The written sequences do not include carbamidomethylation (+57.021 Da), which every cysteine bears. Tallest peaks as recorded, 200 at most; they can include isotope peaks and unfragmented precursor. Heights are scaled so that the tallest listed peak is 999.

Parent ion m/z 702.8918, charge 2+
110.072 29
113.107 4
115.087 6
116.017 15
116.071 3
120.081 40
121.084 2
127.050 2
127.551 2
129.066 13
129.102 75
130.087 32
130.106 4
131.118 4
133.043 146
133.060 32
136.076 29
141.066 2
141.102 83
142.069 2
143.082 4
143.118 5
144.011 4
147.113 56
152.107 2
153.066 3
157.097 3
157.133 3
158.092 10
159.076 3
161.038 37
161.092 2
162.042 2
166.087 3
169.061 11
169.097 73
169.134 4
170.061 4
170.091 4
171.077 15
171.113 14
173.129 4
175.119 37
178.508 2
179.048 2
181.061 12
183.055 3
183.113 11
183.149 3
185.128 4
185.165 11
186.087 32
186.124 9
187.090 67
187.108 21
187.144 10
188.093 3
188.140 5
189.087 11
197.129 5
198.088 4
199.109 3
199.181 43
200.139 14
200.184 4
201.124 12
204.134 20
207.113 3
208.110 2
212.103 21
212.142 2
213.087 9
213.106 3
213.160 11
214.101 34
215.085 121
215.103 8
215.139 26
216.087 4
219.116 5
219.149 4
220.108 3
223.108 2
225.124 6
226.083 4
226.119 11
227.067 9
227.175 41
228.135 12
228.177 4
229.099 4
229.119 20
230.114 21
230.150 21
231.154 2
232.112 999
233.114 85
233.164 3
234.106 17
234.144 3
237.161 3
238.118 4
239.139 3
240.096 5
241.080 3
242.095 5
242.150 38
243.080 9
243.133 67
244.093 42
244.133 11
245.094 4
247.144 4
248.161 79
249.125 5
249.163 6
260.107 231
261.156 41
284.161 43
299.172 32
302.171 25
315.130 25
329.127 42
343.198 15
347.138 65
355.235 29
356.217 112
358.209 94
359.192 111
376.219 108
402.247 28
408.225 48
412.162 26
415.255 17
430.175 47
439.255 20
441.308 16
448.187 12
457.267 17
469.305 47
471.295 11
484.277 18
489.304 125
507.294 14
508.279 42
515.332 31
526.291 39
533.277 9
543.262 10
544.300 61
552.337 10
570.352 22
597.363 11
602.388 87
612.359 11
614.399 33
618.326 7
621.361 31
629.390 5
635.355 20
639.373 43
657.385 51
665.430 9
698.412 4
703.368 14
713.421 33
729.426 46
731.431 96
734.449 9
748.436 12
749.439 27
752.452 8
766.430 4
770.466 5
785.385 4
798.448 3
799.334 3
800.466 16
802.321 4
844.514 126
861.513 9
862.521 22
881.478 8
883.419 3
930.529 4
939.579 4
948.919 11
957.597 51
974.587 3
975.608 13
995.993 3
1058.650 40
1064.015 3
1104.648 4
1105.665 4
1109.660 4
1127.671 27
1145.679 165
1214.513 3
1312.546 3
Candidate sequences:
#1 CVSTLLELIQTK, high, 99%
Theoretical neutral mass: 1403.7694 Da
Precursor mass error: -0.3 ppm
Observed mass: 1403.769 Da
Order not shown by the fragments: C1-V2
Matched peaks:
147.113: y1
248.161: y2
376.219: y3
489.304: y4
602.388: y5
731.431: y6
844.514: y7
957.597: y8
1058.650: y9
1145.679: y10
260.107: b2
347.138: b3
448.187: b4
129.102: y1-H2O
130.087: y1-NH3
230.150: y2-H2O
358.209: y3-H2O
359.192: y3-NH3
471.295: y4-H2O
713.421: y6-H2O
1127.671: y10-H2O
242.095: b2-H2O
329.127: b3-H2O
430.175: b4-H2O
543.262: b5-H2O
785.385: b7-H2O
133.043: a1
232.112: a2
161.092: ST-CO internal
169.097: VS-H2O internal
171.077: ST-H2O internal
187.108: VS internal
187.144: TL-CO internal
189.087: ST internal
197.129: TL-H2O internal
199.181: LL-CO internal
212.103: QT-H2O internal
215.139: TL internal
225.124: LE-H2O internal
227.175: LL internal
230.114: QT internal
242.150: IQ internal
243.133: LE internal
284.161: STL-H2O internal
302.171: STL internal
343.198: IQT internal
355.235: LIQ internal
356.217: LLE internal
415.255: STLL internal
457.267: TLLE internal
469.305: LLEL internal
484.277: ELIQ internal
130.106: y1-H2O M+1
200.184: LL-CO internal M+1
213.106: QT-H2O internal M+1
228.177: LL internal M+1
231.154: y2-H2O M+1
233.114: a2 M+1
249.163: y2 M+1

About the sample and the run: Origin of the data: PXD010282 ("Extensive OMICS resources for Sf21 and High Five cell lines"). The study's record names Spodoptera frugiperda and Trichoplusia ni. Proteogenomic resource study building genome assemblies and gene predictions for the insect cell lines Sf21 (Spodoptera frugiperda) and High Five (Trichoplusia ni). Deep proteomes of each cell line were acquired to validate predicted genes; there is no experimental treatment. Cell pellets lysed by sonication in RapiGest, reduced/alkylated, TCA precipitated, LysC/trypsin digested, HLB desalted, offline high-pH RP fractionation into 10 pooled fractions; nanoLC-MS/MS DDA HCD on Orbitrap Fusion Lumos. The sample: strain: Sf21; material: cells; extract: tryptic peptides, high pH reversed-phase prefractionated; method: MaxQuant Andromeda peak list, HCD FTMS. The digesting enzyme was trypsin. Fragment m/z values are singly charged equivalents where a charge could be assigned, and as recorded otherwise.